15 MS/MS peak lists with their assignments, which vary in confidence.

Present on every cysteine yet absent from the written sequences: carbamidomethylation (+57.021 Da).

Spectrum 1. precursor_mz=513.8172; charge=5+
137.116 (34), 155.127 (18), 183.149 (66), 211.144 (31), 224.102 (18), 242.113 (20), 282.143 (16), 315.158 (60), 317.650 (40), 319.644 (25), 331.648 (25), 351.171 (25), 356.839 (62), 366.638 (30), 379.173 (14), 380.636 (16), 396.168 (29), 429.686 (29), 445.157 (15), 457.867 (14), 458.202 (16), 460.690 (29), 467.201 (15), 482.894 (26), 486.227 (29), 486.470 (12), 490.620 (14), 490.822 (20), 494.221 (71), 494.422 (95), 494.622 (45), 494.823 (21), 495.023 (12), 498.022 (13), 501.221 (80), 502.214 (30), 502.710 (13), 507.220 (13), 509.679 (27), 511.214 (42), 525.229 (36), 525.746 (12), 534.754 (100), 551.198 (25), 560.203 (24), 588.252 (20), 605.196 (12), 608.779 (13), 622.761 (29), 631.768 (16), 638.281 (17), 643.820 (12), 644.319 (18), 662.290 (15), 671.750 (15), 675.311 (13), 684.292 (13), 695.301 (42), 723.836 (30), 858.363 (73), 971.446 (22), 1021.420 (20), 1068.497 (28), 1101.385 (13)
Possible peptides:
* R[Label:13C(6)15N(4)]DS[Phospho]SSHEETPGSHPLYGHGECK[Label:13C(6)15N(2)]	medium, 70%
* R[Label:13C(6)15N(4)]DSS[Phospho]SHEETPGSHPLYGHGECK[Label:13C(6)15N(2)]	very low, 15%
* R[Label:13C(6)15N(4)]DSSS[Phospho]HEETPGSHPLYGHGECK[Label:13C(6)15N(2)]	very low, 15%
Protein: Forkhead box protein P4 (FOXP4, Q8IVH2)
Annotation for the leading candidate:
mz,ion
155.127,y1+
315.158,y2+
501.221,y4+
638.281,y5+
319.644,y5++
695.301,y6+
858.363,y7+
429.686,y7++
971.446,y8+
486.227,y8++
1068.497,y9+
534.754,y9++
356.839,y9+++
675.311,y12++
723.836,y13++
482.894,y13+++
282.143,b2+
380.636,b6++
445.157,b7++
509.679,b8++
560.203,b9++
137.116,y1-H2O+
525.746,y9-H2O++
525.229,b5-H3PO4+
605.196,b5-H2O+
662.290,b6-H3PO4+
331.648,b6-H3PO4++
396.168,b7-H3PO4++
460.690,b8-H3PO4++
1021.420,b9-H3PO4+
1101.385,b9-H2O+
511.214,b9-H3PO4++
551.198,b9-H2O++
588.252,b11-H3PO4++
631.768,b12-H3PO4++
671.750,b12-H2O++
494.221,precursor-H3PO4^5
183.149,int PL-CO
211.144,int PL
224.102,int PGS-H2O
242.113,int PGS
379.173,int PGSH
494.422,precursor-H3PO4^5 isotope
494.622,precursor-H3PO4^5 2nd isotope
494.823,precursor-H3PO4^5 3rd isotope

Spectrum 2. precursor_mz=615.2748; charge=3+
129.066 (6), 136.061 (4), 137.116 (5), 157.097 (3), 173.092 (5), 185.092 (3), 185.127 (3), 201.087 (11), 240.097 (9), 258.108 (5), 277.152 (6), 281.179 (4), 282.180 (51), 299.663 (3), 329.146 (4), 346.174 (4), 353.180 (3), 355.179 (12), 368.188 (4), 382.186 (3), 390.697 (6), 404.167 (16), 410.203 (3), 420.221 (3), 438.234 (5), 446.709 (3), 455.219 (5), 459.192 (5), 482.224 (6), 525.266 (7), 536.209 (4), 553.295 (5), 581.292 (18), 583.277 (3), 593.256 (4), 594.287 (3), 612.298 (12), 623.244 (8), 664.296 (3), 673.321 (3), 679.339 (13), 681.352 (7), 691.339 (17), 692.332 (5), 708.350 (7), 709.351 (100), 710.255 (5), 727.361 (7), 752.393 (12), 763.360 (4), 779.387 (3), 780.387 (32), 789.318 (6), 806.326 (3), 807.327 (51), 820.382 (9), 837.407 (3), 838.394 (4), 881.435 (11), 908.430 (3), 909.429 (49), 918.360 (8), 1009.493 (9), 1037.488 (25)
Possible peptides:
* ADR[Label:13C(6)15N(4)]EVQAEQPSSSS[Phospho]PR[Label:13C(6)15N(4)]	fairly high, 90%
* ADR[Label:13C(6)15N(4)]EVQAEQPSSS[Phospho]SPR[Label:13C(6)15N(4)]	very low, 5%
Modifications: a heavy SILAC label on R3, phosphorylation on S14 and a heavy SILAC label on R16
Precursor error: +0.7 ppm
Explained intensity: 84%
Cleavages seen: 11 of 15
Protein: RNA-binding motif protein, X-linked 2 (RBMX2, Q9Y388)
Order taken from the database: A1-R3, P10-S11, S13-S14
Annotation for the leading candidate:
mz,ion
185.127,y1+
282.180,y2+
536.209,y4+
623.244,y5+
807.327,y7+
404.167,y7++
353.180,b3+
482.224,b4+
581.292,b5+
709.351,b6+
355.179,b6++
780.387,b7+
390.697,b7++
909.429,b8+
455.219,b8++
1037.488,b9+
438.234,y4-H3PO4+
525.266,y5-H3PO4+
612.298,y6-H3PO4+
789.318,y7-H2O+
837.407,y8-H3PO4+
918.360,y8-NH3+
459.192,y8-H2O++
583.277,y11-H3PO4++
691.339,b6-H2O+
346.174,b6-H2O++
763.360,b7-NH3+
382.186,b7-NH3++
446.709,b8-NH3++
553.295,a5+
681.352,a6+
752.393,a7+
881.435,a8+
1009.493,a9+
157.097,int PS-CO
173.092,int AE-CO
185.092,int PS
201.087,int AE
240.097,int EQ-H2O
258.108,int EQ
329.146,int QAE
692.332,b6-H2O+ isotope

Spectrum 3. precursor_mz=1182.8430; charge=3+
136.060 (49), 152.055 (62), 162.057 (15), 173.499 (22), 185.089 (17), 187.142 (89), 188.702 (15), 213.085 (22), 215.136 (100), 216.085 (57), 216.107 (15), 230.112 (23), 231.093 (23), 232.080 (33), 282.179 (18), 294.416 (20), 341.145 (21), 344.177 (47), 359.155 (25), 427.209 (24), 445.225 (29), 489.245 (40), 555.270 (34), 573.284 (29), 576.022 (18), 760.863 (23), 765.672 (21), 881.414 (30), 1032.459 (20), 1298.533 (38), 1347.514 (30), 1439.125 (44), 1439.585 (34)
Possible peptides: unassigned

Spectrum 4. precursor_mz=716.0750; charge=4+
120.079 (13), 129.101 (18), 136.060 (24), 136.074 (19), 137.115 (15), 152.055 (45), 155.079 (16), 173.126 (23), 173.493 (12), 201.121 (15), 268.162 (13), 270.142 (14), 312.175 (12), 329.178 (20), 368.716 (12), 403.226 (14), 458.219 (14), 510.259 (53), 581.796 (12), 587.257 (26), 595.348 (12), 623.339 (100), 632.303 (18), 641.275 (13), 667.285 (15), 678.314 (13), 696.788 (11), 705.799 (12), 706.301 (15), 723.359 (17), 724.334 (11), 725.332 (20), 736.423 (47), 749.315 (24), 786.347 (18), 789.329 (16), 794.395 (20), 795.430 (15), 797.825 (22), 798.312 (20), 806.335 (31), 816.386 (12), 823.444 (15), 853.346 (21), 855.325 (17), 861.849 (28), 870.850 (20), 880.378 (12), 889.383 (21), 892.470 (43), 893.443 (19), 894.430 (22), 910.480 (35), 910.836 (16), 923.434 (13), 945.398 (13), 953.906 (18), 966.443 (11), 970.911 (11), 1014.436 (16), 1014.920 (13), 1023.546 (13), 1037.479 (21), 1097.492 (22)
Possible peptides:
* R[Label:13C(6)15N(4)]ASQGLLSSIENSES[Phospho]DSSEAK[Label:13C(6)15N(2)]EEGSR[Label:13C(6)15N(4)]	medium, 75%
* R[Label:13C(6)15N(4)]ASQGLLSSIENSESDS[Phospho]SEAK[Label:13C(6)15N(2)]EEGSR[Label:13C(6)15N(4)]	very low, 10%
* R[Label:13C(6)15N(4)]ASQGLLSSIENSESDSS[Phospho]EAK[Label:13C(6)15N(2)]EEGSR[Label:13C(6)15N(4)]	very low, 10%
Protein: Telomere-associated protein RIF1 (RIF1, Q5UIP0)
Annotation for the leading candidate:
mz,ion
329.178,y3+
458.219,y4+
587.257,y5+
723.359,y6+
794.395,y7+
923.434,y8+
1097.492,y10+
798.312,y14++
855.325,y15++
510.259,b5+
623.339,b6+
312.175,b6++
736.423,b7+
368.716,b7++
823.444,b8+
910.480,b9+
1023.546,b10+
641.275,y12-H3PO4++
705.799,y13-H3PO4++
749.315,y14-H3PO4++
806.335,y15-H3PO4++
870.850,y16-H3PO4++
910.836,y16-H2O++
970.911,y18-H3PO4++
1014.436,y19-H3PO4++
403.226,b8-H2O++
892.470,b9-H2O+
893.443,b9-NH3+
816.386,b15-H2O++
595.348,a6+
173.126,int LS-CO
201.121,int LS
706.301,y13-H3PO4++ isotope

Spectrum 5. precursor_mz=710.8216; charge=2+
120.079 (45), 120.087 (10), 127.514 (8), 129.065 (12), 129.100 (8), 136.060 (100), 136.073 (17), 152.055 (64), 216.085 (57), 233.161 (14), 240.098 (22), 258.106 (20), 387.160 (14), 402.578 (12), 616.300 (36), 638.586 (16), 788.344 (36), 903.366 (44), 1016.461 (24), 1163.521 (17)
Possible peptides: no confident match

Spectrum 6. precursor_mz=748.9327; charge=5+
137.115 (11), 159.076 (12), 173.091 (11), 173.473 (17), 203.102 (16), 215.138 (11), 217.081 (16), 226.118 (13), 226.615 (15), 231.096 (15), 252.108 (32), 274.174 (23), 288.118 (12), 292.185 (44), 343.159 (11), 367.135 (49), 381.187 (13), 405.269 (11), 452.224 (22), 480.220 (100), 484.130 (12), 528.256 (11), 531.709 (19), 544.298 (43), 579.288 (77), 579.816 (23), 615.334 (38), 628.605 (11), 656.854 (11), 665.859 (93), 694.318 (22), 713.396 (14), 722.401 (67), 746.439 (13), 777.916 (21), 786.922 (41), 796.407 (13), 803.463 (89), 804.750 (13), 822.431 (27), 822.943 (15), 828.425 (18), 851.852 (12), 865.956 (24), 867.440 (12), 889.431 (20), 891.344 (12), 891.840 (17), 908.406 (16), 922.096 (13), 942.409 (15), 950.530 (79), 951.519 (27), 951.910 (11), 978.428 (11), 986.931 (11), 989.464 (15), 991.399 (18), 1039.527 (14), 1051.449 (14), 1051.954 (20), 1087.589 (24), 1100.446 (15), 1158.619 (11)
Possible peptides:
* HNDIVDS[Phospho]DS[Phospho]DAEDR[Label:13C(6)15N(4)]GTLSAELTAAHFGGGGGLLHK[Label:13C(6)15N(2)]	low, 55%
* HNDIVDSDS[Phospho]DAEDR[Label:13C(6)15N(4)]GT[Phospho]LSAELTAAHFGGGGGLLHK[Label:13C(6)15N(2)]	very low, 15%
* HNDIVDS[Phospho]DSDAEDR[Label:13C(6)15N(4)]GT[Phospho]LSAELTAAHFGGGGGLLHK[Label:13C(6)15N(2)]	very low, 15%
* HNDIVDSDS[Phospho]DAEDR[Label:13C(6)15N(4)]GTLS[Phospho]AELTAAHFGGGGGLLHK[Label:13C(6)15N(2)]	very low, 5%
Protein: Nucleolar protein 14 (NOP14, P78316)
Annotation for the leading candidate:
mz,ion
292.185,y2+
405.269,y3+
746.439,y8+
803.463,y9+
950.530,y10+
1087.589,y11+
544.298,y11++
1158.619,y12+
579.816,y12++
615.334,y13++
665.859,y14++
722.401,y15++
786.922,y16++
865.956,y18++
804.750,y24+++
828.425,y25+++
252.108,b2+
367.135,b3+
480.220,b4+
579.288,b5+
694.318,b6+
137.115,y1-H2O+
274.174,y2-H2O+
656.854,y14-H2O++
713.396,y15-H2O++
777.916,y16-H2O++
1100.446,b20-H3PO4++
452.224,a4+
159.076,int GT
173.091,int TA
215.138,int TL
288.118,int SAE
343.159,int NDI
381.187,int TAAH
951.519,y10+ isotope

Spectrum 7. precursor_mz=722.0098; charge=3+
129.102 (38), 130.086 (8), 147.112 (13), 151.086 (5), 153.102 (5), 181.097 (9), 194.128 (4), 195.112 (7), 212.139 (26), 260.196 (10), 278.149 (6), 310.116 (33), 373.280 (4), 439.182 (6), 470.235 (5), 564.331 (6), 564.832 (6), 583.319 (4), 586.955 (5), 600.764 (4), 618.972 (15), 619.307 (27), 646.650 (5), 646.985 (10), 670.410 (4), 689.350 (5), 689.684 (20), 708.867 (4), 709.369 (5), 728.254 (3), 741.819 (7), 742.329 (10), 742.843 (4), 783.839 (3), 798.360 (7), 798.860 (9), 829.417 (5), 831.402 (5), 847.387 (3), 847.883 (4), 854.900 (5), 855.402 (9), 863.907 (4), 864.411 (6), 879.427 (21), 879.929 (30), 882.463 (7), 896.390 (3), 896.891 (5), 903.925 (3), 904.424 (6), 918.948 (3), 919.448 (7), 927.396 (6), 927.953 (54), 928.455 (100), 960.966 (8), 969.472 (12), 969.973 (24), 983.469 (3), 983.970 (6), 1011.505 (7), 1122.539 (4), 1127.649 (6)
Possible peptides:
* KT[Phospho]PPEDCEGPFRPAEILK	high, 99%
Modifications: phosphorylation on T2
Precursor error: +0.2 ppm
Explained intensity: 70%
Cleavages seen: 8 of 17
Protein: Nuclear pore complex protein Nup153 (NUP153, P49790)
Order taken from the database: K1-T2, P4-D6, C7-E8, G9-R12, P13-E15
Annotation:
mz,ion
147.112,y1+
260.196,y2+
373.280,y3+
670.410,y6+
1127.649,y10+
564.331,y10++
708.867,y12++
879.427,y15++
927.953,y16++
618.972,y16+++
310.116,b2+
129.102,y1-H2O+
130.086,y1-NH3+
918.948,y16-H2O++
919.448,y16-NH3++
969.472,y17-H3PO4++
212.139,b2-H3PO4+
847.387,b15-H3PO4++
903.925,b16-H3PO4++
689.350,precursor-H3PO4+++
439.182,int PPED
728.254,int PPEDCE
564.832,y10++ isotope
619.307,y16+++ isotope
709.369,y12++ isotope
847.883,b15-H3PO4++ isotope
879.929,y15++ isotope
904.424,b16-H3PO4++ isotope
928.455,y16++ isotope
969.973,y17-H3PO4++ isotope

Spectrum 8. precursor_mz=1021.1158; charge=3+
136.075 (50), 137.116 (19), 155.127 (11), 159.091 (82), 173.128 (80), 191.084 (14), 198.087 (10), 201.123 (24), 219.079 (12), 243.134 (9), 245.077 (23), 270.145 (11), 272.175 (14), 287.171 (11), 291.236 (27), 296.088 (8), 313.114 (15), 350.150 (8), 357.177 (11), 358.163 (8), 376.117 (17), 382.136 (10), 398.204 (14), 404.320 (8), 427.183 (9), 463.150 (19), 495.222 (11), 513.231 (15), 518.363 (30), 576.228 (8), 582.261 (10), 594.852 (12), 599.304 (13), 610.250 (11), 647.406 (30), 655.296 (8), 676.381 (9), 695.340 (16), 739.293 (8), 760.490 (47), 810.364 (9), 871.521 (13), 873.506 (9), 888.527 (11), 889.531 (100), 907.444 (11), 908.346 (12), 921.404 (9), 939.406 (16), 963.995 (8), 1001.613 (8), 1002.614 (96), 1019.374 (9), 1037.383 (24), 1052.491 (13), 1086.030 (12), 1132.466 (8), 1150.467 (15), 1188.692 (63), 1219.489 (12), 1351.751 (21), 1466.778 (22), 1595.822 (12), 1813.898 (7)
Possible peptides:
* SIS[Phospho]QDS[Phospho]LDELSMEDYWIELENIK[Label:13C(6)15N(2)]K[Label:13C(6)15N(2)]	fairly high, 95%
* S[Phospho]ISQDS[Phospho]LDELSMEDYWIELENIK[Label:13C(6)15N(2)]K[Label:13C(6)15N(2)]	very low, 5%
Modifications: phosphorylation on S3, phosphorylation on S6, a heavy SILAC label on K23 and a heavy SILAC label on K24
Precursor error: -1.4 ppm
Explained intensity: 79%
Cleavages seen: 16 of 23
Protein: Rho GTPase-activating protein 18 (ARHGAP18, Q8N392)
Order taken from the database: S1-I2, S3-L7, D8-E9, S11-M12
Annotation for the leading candidate:
mz,ion
155.127,y1+
291.236,y2+
404.320,y3+
518.363,y4+
647.406,y5+
760.490,y6+
889.531,y7+
1002.614,y8+
1188.692,y9+
594.852,y9++
1351.751,y10+
676.381,y10++
1466.778,y11+
1595.822,y12+
1813.898,y14+
907.444,y14++
963.995,y15++
1086.030,y17++
201.123,b2+
137.116,y1-H2O+
871.521,y7-H2O+
270.145,b3-H3PO4+
398.204,b4-H3PO4+
513.231,b5-H3PO4+
908.346,b8-H3PO4+
1037.383,b9-H3PO4+
1150.467,b10-H3PO4+
173.128,a2+
191.084,int SM-CO
219.079,int SM
243.134,int EL
245.077,int DE
350.150,int YW
357.177,int LEN
358.163,int LDE
376.117,int MED
463.150,int SMED
136.075,imm Y
159.091,imm W

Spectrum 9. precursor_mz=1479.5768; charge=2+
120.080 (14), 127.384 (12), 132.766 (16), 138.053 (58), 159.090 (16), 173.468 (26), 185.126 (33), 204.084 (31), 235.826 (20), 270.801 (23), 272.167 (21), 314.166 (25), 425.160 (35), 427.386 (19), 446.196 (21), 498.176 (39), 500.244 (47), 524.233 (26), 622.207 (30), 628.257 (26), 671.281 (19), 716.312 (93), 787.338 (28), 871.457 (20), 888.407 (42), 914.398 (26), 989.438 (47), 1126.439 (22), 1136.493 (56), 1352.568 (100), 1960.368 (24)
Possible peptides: no peptide assigned

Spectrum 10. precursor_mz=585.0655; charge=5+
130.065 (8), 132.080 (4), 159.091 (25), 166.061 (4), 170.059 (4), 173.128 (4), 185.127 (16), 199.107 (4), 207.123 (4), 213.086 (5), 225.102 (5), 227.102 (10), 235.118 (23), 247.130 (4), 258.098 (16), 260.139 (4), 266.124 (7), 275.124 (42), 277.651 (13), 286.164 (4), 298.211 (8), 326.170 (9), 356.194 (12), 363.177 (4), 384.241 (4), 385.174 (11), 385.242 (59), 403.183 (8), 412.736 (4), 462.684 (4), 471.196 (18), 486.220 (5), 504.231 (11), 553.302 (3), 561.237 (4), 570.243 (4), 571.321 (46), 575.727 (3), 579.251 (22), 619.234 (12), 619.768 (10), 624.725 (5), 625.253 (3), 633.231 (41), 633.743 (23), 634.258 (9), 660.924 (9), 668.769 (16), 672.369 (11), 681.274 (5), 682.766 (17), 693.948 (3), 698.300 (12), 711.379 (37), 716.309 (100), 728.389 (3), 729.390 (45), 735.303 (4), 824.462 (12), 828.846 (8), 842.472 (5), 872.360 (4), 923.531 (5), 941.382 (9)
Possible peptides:
* HHQTPDPHQEENHS[Phospho]PEVIGTWSLR[Label:13C(6)15N(4)]	high, 98%
Modifications: phosphorylation on S14 and a heavy SILAC label on R24
Precursor error: -0.2 ppm
Explained intensity: 69%
Cleavages seen: 12 of 23
Protein: Hemogen (HEMGN, Q9BXL5)
Order taken from the database: P5-D6, P7-E16
Annotation:
mz,ion
185.127,y1+
298.211,y2+
385.242,y3+
571.321,y4+
286.164,y4++
672.369,y5+
729.390,y6+
842.472,y7+
275.124,b2+
403.183,b3+
504.231,b4+
716.309,b6+
660.924,b16+++
693.948,b17+++
277.651,y4-NH3++
711.379,y6-H2O+
356.194,y6-H2O++
824.462,y7-H2O+
412.736,y7-H2O++
923.531,y8-H2O+
385.174,b3-H2O+
486.220,b4-H2O+
698.300,b6-H2O+
828.846,b14-H3PO4++
247.130,a2+
199.107,int TP
207.123,int PH-CO
213.086,int PD
227.102,int PE
235.118,int PH
266.124,int HQ
326.170,int PEV
363.177,int PHQ
735.303,int PHQEEN
159.091,imm W

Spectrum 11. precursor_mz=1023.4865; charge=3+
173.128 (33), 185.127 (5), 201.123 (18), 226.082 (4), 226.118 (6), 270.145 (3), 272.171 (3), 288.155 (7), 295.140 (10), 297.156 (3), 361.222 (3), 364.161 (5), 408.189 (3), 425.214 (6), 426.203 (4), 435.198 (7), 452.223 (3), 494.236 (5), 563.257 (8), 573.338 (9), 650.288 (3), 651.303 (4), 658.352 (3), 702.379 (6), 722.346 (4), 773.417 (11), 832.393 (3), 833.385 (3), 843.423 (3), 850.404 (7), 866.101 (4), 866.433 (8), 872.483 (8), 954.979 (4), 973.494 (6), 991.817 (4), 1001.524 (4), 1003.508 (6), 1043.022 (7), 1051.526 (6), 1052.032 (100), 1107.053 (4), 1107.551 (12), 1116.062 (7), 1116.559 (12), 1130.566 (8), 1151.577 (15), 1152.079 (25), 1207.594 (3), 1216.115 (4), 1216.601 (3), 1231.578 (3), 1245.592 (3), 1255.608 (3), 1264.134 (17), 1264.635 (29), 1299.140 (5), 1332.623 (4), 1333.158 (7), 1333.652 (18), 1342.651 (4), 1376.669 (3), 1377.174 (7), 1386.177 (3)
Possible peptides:
* SLSSS[Phospho]PQAQPPR[Label:13C(6)15N(4)]PAELSDEEVAELFQR[Label:13C(6)15N(4)]	medium, 80%
* SLSS[Phospho]SPQAQPPR[Label:13C(6)15N(4)]PAELSDEEVAELFQR[Label:13C(6)15N(4)]	very low, 15%
Protein: GRIP1-associated protein 1 (GRIPAP1, Q4V328)
Annotation for the leading candidate:
mz,ion
185.127,y1+
573.338,y4+
702.379,y5+
773.417,y6+
872.483,y7+
1001.524,y8+
1130.566,y9+
1245.592,y10+
1332.623,y11+
954.979,y16++
1003.508,y17++
1052.032,y18++
1116.062,y19++
1151.577,y20++
1264.134,y22++
201.123,b2+
288.155,b3+
1043.022,y18-H2O++
1107.053,y19-H2O++
1107.551,y19-NH3++
1255.608,y22-NH3++
270.145,b3-H2O+
173.128,a2+
226.118,int PQ
297.156,int PQA
361.222,int PPR[Label:13C(6)15N(4)]
425.214,int PQAQ
658.352,int PPR[Label:13C(6)15N(4)]PAE
1116.559,y19++ isotope
1152.079,y20++ isotope
1264.635,y22++ isotope

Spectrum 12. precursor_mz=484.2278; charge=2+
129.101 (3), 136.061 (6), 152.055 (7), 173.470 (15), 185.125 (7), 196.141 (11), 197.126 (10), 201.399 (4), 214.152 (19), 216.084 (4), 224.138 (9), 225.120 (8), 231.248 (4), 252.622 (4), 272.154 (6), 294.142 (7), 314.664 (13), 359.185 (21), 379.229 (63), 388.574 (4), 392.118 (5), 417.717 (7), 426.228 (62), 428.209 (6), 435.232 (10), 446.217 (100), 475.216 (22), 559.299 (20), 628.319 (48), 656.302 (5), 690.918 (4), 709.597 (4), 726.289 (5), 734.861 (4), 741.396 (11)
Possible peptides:
* QLS[Phospho]LSSSR[Label:13C(6)15N(4)]	high, 99%
Modifications: phosphorylation on S3 and a heavy SILAC label on R8
Precursor error: -0.0 ppm
Explained intensity: 58%
Cleavages seen: 6 of 7
Protein: LIM domain-containing protein 1 (LIMD1, Q9UGP4)
Order taken from the database: Q1-L2
Annotation:
mz,ion
185.125,y1+
272.154,y2+
359.185,y3+
446.217,y4+
559.299,y5+
726.289,y6+
428.209,y4-H2O+
628.319,y6-H3PO4+
314.664,y6-H3PO4++
741.396,y7-H3PO4+
224.138,b2-H2O+
225.120,b2-NH3+
392.118,b3-NH3+
214.152,a2+
435.232,precursor-H3PO4++
475.216,precursor-H2O++

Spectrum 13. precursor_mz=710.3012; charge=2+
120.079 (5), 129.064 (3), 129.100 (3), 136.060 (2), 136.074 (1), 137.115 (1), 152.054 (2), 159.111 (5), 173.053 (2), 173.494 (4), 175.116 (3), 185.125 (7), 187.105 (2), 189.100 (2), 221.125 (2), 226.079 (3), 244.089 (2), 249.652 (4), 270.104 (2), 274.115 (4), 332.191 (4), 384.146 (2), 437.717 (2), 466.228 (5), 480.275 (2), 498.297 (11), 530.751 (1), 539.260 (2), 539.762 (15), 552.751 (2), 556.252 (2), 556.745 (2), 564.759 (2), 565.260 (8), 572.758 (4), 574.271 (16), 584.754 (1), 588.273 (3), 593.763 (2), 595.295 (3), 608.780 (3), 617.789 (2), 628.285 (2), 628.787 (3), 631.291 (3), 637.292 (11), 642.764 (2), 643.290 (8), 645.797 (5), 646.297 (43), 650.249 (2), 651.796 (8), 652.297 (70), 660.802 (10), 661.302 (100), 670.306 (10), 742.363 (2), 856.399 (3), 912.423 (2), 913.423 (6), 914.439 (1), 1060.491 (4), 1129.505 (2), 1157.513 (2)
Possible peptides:
* SSS[Phospho]FGNFDR[Label:13C(6)15N(4)]FR[Label:13C(6)15N(4)]	fairly high, 95%
Modifications: phosphorylation on S3, a heavy SILAC label on R9 and a heavy SILAC label on R11
Precursor error: -0.3 ppm
Explained intensity: 38%
Cleavages seen: 6 of 10
Protein: SAM domain-containing protein SAMSN-1 (SAMSN1, Q9NSI8)
Order taken from the database: S1-S3, N6-D8
Annotation:
mz,ion
185.125,y1+
332.191,y2+
498.297,y3+
437.717,y6++
466.228,y7++
539.762,y8++
530.751,y8-H2O++
574.271,y9-H3PO4++
617.789,y10-H3PO4++
244.089,b3-H3PO4+
661.302,precursor-H3PO4++
120.079,imm F

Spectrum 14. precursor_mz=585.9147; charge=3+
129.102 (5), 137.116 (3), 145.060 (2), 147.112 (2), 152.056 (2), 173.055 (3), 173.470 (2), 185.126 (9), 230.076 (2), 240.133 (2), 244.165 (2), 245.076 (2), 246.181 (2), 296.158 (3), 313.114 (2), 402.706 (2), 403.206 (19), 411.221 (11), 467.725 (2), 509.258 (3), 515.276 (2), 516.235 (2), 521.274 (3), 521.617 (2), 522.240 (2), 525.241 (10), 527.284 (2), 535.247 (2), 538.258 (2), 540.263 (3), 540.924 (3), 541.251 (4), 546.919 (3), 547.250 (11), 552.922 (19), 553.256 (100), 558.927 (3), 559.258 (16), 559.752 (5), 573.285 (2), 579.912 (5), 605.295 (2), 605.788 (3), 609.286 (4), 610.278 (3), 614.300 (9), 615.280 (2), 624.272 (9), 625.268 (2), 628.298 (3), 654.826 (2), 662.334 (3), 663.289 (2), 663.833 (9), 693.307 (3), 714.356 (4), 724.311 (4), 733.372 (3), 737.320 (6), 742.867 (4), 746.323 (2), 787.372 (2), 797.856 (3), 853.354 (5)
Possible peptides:
* R[Label:13C(6)15N(4)]ER[Label:13C(6)15N(4)]EVDEDS[Phospho]EPER[Label:13C(6)15N(4)]	high, 99%
Modifications: a heavy SILAC label on R1, a heavy SILAC label on R3, phosphorylation on S9 and a heavy SILAC label on R13
Precursor error: -1.6 ppm
Explained intensity: 55%
Cleavages seen: 7 of 12
Protein: Ubiquitin carboxyl-terminal hydrolase 39 (USP39, Q53GS9)
Order taken from the database: R1-E2, R3-D6, P11-E12
Annotation:
mz,ion
185.126,y1+
411.221,y3+
540.263,y4+
296.158,b2+
403.206,b6++
467.725,b7++
525.241,b8++
609.286,y5-H3PO4+
724.311,y6-H3PO4+
853.354,y7-H3PO4+
746.323,y12-H3PO4++
516.235,b8-H2O++
559.752,b9-H3PO4++
624.272,b10-H3PO4++
737.320,b12-H3PO4++
553.256,precursor-H3PO4+++
579.912,precursor-H2O+++
245.076,int DE

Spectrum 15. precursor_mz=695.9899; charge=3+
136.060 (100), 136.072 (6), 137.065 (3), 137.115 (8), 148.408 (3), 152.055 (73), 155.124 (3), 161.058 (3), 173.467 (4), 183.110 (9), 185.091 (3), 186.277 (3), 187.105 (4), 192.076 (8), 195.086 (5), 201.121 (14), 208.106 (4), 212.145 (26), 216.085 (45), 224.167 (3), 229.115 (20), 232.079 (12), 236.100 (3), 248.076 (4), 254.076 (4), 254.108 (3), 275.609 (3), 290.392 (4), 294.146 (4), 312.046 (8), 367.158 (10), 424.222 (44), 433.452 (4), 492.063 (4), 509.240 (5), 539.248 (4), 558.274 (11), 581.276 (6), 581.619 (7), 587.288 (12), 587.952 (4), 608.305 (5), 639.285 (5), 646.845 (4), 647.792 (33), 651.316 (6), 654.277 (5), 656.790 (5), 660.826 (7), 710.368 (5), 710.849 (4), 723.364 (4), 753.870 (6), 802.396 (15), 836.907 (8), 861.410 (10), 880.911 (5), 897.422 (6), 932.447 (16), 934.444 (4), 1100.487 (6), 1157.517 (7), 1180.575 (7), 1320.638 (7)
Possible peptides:
* LDSS[Phospho]PSVSSTLAAK[Label:13C(6)15N(2)]DDPDGK[Label:13C(6)15N(2)]	fairly high, 95%
* LDS[Phospho]SPSVSSTLAAK[Label:13C(6)15N(2)]DDPDGK[Label:13C(6)15N(2)]	very low, 5%
Modifications: phosphorylation on S4, a heavy SILAC label on K14 and a heavy SILAC label on K20
Precursor error: -0.3 ppm
Explained intensity: 30%
Cleavages seen: 12 of 19
Protein: Treacle protein (TCOF1, Q13428)
Order taken from the database: L1-D2, S3-S4, S8-L11, A13-K14, P17-D18
Annotation for the leading candidate:
mz,ion
155.124,y1+
212.145,y2+
424.222,y4+
539.248,y5+
654.277,y6+
861.410,y8+
932.447,y9+
1320.638,y13+
660.826,y13++
710.368,y14++
753.870,y15++
802.396,y16++
229.115,b2+
137.115,y1-H2O+
608.305,y12-H2O++
836.907,y17-H3PO4++
201.121,a2+

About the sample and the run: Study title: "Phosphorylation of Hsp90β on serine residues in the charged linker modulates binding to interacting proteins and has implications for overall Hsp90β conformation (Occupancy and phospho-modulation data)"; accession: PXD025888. The sample was obtained from Homo sapiens. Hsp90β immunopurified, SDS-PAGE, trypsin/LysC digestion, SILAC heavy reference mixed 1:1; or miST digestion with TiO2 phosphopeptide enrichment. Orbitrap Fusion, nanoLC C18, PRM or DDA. The mass spectrometer was Orbitrap Fusion.